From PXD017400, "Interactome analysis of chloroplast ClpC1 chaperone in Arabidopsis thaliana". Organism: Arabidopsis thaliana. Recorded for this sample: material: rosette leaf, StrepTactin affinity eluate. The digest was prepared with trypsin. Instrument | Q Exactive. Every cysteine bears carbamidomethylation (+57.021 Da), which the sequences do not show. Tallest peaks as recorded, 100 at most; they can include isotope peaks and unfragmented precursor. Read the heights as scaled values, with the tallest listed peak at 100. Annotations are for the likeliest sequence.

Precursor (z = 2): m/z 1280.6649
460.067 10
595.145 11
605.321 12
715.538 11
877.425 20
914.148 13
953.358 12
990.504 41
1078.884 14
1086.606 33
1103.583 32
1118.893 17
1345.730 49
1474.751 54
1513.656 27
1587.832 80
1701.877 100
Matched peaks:
877.43: y9
990.50: y10 +L
1103.58: y11 +I
1474.75: y14 +EEI
1587.83: y15 +L
1701.88: y16 +N
Best match: IESIDSLTNLEEIILASDGAMVAR (highly likely, 90%)
Molecular formula: C109H186N28O40S
Precursor mass error: +2.0 ppm
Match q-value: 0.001
Order not fixed by the main ion series: I1-T8, E11-I13, A16-R24